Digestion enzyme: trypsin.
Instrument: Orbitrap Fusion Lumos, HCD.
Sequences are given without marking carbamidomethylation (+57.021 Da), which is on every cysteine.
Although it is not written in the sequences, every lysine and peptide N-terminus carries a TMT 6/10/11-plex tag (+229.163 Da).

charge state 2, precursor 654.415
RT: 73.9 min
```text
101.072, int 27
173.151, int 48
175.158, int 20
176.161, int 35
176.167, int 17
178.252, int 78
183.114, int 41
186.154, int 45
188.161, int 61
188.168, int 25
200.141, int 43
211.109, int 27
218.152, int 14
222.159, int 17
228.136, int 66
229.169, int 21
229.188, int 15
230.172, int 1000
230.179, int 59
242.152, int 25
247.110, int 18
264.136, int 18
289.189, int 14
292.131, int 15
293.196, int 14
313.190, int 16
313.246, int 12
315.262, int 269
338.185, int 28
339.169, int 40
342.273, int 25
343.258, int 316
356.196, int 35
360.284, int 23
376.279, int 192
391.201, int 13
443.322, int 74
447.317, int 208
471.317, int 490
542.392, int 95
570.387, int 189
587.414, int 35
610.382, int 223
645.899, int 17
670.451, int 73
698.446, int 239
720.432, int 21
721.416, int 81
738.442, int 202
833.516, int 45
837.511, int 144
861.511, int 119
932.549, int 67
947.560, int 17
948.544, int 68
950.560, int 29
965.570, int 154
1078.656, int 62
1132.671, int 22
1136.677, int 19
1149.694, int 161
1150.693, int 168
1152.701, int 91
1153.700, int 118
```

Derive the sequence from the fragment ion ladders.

The precursor appears at m/z 654.415 with charge 2+; its neutral mass is 1306.815 Da.

y-ion series, C-terminus onward, starting at 19.018 (water plus a proton):
y1 376.279: +357.261 = K(+229.16)
y2 447.317: +71.038 = A
y3 610.382: +163.065 = Y
y4 738.442: +128.060 = Q
y5 837.511: +99.069 = V
y6 965.570: +128.059 = Q
How far from the last y ion to MH+? 342.25 = L/I with the terminal +229.16

b series, read from the N-terminus, starting from a proton (1.007):
b1 343.258: +342.251 = L/I with the terminal +229.16
b2 471.317: +128.059 = Q
b3 570.387: +99.070 = V
b4 698.446: +128.059 = Q
b5 861.511: +163.065 = Y
b6 932.549: +71.038 = A
What is left from the last b ion to MH+ less water: 357.26 = K(+229.16)

matched_peptide = IQVQYAK; calculated_mass = 1306.801 Da. The steps do not tell L from I, so the letters chosen there are not shown by the ladders.

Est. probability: 0.99
Peak identities: 101.072 [imm(Q)]; 200.141 [int. QV-CO]; 228.136 [int. QV]; 230.172 [tag ion]; 264.136 [int. QY-CO]; 292.131 [int. QY]; 315.262 [a(1)]; 343.258 [b(1)]; 356.196 [int. QVQ]; 376.279 [y(1)]; 391.201 [int. VQY]; 443.322 [a(2)]; 447.317 [y(2)]; 471.317 [b(2)]; 542.392 [a(3)]; 570.387 [b(3)]; 610.382 [y(3)]; 645.899 [precursor-NH3++]; 670.451 [a(4)]; 698.446 [b(4)]; 720.432 [y(4)-H2O]; 721.416 [y(4)-NH3]; 738.442 [y(4)]; 833.516 [a(5)]; 837.511 [y(5)]; 861.511 [b(5)]; 932.549 [b(6)]; 948.544 [y(6)-NH3]; 965.570 [y(6)]